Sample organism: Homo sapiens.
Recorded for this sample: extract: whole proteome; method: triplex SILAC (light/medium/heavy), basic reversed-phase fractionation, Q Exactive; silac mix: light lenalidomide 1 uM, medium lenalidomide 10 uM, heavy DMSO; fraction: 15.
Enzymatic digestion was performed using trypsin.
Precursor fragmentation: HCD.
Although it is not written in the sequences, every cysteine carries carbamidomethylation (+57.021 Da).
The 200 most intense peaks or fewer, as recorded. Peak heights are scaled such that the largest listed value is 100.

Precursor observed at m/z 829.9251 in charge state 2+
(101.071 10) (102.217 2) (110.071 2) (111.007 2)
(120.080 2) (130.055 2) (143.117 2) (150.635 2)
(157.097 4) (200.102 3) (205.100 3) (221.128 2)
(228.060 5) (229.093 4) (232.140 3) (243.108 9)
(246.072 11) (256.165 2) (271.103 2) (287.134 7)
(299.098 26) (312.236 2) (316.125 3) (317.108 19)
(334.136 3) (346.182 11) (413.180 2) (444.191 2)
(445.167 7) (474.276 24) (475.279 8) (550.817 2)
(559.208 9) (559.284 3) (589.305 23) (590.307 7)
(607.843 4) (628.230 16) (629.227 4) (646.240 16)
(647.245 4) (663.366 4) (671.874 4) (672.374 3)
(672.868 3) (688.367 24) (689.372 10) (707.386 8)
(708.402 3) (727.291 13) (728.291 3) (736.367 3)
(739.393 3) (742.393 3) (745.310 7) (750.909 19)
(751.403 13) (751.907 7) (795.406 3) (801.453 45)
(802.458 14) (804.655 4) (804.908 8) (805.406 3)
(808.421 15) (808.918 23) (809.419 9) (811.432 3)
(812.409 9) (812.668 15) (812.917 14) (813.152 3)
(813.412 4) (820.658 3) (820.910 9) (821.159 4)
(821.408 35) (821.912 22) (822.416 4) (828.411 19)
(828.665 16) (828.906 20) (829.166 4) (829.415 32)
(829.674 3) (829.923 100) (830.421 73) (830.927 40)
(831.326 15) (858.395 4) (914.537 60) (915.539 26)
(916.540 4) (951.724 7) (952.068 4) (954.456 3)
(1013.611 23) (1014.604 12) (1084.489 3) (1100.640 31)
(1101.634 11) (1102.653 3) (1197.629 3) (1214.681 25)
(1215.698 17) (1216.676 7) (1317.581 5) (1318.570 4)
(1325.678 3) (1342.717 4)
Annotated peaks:
ion	m/z
Q immonium	101.07
AQ internal	200.10
b2-H2O	228.06
y2	232.14
QN internal	243.11
b2	246.07
SAQ internal	287.13
b3-H2O	299.10
b3	317.11
y3	346.18
b4	445.17
y4	474.28
y4 isotope	475.28
y10++	550.82
b5	559.21
y5	589.31
y5 isotope	590.31
y11++	607.84
b6-H2O	628.23
b6-H2O isotope	629.23
b6	646.24
b6 isotope	647.25
y12-NH3++	663.37
y12++	671.87
y12++ isotope	672.37
y6	688.37
y6 isotope	689.37
y13++	707.39
b7-H2O	727.29
b7-H2O isotope	728.29
y14-NH3++	742.39
b7	745.31
y14++	750.91
y7	801.45
y7 isotope	802.46
prec-H2O++	820.91
prec-NH3++	821.41
prec-NH3++ isotope	821.91
prec-NH3++ 2nd isotope	822.42
prec++	829.92
prec++ isotope	830.42
prec++ 2nd isotope	830.93
b8	858.40
y8	914.54
y8 isotope	915.54
y8 2nd isotope	916.54
b9-NH3	954.46
y9	1013.61
y10	1100.64
y11	1214.68
Suggested sequence: (+43.01)-DSAQNSVIIVDKNGR
Conf.: 0.99
Mods: carbamylation on the N-terminus | Theoretical neutral mass: 1657.8384 Da | Share of listed intensity explained: 68% | Backbone bonds with an ion: 13 of 14 | Taxon: Homo sapiens | Observed mass: 1657.836 Da | Residues the ladder does not order: G14-R15